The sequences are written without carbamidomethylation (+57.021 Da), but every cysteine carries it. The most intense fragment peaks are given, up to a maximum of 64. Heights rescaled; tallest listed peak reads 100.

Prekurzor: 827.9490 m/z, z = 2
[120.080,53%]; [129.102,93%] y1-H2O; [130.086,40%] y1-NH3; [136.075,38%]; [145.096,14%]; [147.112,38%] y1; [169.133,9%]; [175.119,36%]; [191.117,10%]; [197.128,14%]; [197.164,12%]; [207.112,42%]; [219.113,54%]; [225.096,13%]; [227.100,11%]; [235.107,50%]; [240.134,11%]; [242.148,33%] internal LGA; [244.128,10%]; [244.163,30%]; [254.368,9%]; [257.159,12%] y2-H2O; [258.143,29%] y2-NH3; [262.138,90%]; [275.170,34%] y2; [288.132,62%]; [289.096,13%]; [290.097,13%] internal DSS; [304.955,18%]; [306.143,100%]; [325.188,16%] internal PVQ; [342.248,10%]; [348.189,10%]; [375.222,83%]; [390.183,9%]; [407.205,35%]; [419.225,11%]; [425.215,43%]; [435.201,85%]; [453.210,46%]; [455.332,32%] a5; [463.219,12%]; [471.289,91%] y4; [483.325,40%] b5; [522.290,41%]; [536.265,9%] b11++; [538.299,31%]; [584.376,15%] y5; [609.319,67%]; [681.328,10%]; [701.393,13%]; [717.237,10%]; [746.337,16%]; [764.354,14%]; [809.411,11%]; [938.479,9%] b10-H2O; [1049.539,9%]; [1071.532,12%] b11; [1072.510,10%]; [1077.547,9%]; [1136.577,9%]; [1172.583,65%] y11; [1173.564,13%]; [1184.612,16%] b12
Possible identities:
1. KLGALPDSSSDLPVQK - 90%
Mods: none
Formula: C72H123N19O25
Intensity explained: 31%
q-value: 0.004
Source protein: Ribosomal RNA processing protein 1 homolog B (Rrp1b, Q91YK2)
Protein positions: 507-522
Observed mass: 1653.883 Da
Order not shown by the fragments: K1-L5, P6-D11, P13-V14

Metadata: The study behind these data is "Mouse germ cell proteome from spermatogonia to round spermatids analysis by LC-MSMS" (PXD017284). The sample was taken from Mus musculus. The digesting enzyme was trypsin. Fragmentation by HCD; spectra measured on Q Exactive HF.